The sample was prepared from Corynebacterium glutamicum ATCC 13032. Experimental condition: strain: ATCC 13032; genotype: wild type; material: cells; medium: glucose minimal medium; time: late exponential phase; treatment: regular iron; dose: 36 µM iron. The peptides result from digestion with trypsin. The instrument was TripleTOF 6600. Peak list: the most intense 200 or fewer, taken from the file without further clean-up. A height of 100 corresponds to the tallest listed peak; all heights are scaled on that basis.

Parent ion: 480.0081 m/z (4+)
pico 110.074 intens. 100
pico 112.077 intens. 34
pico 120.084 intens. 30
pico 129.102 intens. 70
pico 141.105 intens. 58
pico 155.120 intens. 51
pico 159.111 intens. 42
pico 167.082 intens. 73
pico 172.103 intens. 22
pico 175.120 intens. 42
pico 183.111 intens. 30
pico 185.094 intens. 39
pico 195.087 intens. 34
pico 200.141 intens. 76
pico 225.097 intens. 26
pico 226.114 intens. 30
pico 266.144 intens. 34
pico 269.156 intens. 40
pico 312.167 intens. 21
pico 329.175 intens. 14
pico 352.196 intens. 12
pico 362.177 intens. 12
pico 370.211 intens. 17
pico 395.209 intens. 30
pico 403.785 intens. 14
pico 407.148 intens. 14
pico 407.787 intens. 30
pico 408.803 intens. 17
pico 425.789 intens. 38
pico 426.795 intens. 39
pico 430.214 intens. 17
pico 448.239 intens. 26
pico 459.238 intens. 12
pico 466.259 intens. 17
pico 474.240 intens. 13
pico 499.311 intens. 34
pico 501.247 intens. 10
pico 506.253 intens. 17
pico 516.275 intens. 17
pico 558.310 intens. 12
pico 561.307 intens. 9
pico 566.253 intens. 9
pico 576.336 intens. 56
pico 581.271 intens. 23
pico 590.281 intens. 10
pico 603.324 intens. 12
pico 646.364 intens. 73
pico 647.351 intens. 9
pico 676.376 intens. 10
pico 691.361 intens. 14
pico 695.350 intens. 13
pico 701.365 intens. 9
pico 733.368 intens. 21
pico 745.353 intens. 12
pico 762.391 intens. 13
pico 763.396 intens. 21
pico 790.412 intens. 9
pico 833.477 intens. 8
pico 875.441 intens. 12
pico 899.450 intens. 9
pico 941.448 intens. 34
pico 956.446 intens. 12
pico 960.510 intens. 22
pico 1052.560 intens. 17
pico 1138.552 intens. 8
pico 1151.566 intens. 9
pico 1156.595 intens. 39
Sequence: NIPSVIHSLGHADKWSR
Match confidence: fairly high, 90%
Error: +0.8 ppm
Matched intensity: 27%
Backbone bonds with an ion: 7 of 16
Taxon: Corynebacterium glutamicum
Precursor neutral mass: 1916.003 Da
Fragment annotation:
* 110.074 = imm(H)
* 175.120 = y1
* 200.141 = a2
* 395.209 = HSLG internal
* 430.214 = y3-H2O
* 448.239 = y3
* 501.247 = ADKW internal
* 558.310 = y4-H2O
* 576.336 = y4
* 691.361 = y5
* 695.350 = y12-NH3^2
* 745.353 = y6-NH3
* 762.391 = y6
* 899.450 = y7
* 1156.595 = y10